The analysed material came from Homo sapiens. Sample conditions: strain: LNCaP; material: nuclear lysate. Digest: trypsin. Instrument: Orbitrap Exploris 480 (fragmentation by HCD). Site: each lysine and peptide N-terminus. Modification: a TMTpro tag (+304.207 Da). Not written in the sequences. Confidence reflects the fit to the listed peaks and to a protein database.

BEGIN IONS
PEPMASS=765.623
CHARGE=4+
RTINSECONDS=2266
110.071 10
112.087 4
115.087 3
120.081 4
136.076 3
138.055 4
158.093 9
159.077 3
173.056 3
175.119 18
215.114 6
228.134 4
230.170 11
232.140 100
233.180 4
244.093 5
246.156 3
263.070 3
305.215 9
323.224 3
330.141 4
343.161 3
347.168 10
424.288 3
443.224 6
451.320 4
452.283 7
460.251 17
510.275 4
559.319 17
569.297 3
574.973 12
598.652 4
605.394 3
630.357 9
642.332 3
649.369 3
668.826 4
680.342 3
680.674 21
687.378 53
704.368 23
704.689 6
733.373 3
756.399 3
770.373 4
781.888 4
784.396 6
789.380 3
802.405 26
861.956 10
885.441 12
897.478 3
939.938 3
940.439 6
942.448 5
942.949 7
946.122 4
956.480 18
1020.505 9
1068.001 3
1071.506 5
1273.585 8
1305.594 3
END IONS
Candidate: FHDKRDAEDAMDAM[Oxidation]DGAVLDGR
Confidence: 0.75
Not ruled out: FHDKRDAEDAM[Oxidation]DAMDGAVLDGR (0.25)
From protein: Serine/arginine-rich splicing factor 2 (SRSF2, Q01130) | Residues: 62-83 | Taxon: Homo sapiens
What each peak is, taking the likeliest candidate:
110.071 immonium H
112.087 immonium R-NH3
120.081 immonium F
158.093 y1-NH3
173.056 internal-DG
175.119 y1
215.114 y2-NH3
228.134 internal-GAV
232.140 y2
244.093 internal-DGA
263.070 internal-M[Oxidation]D
305.215 whole tag
330.141 y3-NH3
343.161 internal-DGAV
347.168 y3
424.288 a1
443.224 y4-NH3
452.283 b1
460.251 y4
559.319 y5
574.973 b9(3+)
598.652 b10(3+)
630.357 y6
642.332 b11(3+)
680.674 b12(3+)
687.378 y7
704.368 b3
784.396 y8-H2O
802.405 y8
861.956 b9(2+)
885.441 y9-CH4SO
897.478 b10(2+)
956.480 y10-CH4SO
1020.505 b12(2+)
1071.506 y11-CH4SO
1273.585 y13-CH4SO